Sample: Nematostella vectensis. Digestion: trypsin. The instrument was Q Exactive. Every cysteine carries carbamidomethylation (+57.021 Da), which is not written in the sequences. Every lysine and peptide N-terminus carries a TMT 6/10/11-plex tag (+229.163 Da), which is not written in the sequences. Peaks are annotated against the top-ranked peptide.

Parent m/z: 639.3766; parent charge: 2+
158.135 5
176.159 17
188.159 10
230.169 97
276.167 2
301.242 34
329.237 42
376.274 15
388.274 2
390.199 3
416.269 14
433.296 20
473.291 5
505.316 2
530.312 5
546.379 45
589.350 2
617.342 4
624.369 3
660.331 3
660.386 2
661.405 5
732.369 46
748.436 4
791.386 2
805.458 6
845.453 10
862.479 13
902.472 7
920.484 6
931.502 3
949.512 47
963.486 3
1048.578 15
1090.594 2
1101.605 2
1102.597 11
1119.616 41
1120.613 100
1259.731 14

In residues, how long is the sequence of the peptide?
It contains 9 residues.

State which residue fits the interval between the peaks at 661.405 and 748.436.
The step is 87.031; serine (S) has residue mass 87.032 and matches it.

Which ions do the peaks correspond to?
  376.274 y1
  433.296 y2
  546.379 y3
  661.405 y4
  748.436 y5
  805.458 y6
  862.479 y7
  949.512 y8
  329.237 b1
  416.269 b2
  473.291 b3
  530.312 b4
  617.342 b5
  732.369 b6
  845.453 b7
  902.472 b8
  931.502 y8-18
  301.242 a1
  388.274 a2
  589.350 a5
  230.169 cleaved tag

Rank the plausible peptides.
VSGGSDLGK (prob. 99%)

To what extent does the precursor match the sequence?
By calculation the m/z is 639.3769, which means an error of -0.5 ppm.

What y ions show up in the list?
y1, y2, y3, y4, y5, y6, y7 and y8.

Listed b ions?
b1, b2, b3, b4, b5, b6, b7 and b8.

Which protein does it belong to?
VWFA domain-containing protein (NEMVEDRAFT_v1g207953, A7S7E3), residues 1506 to 1514.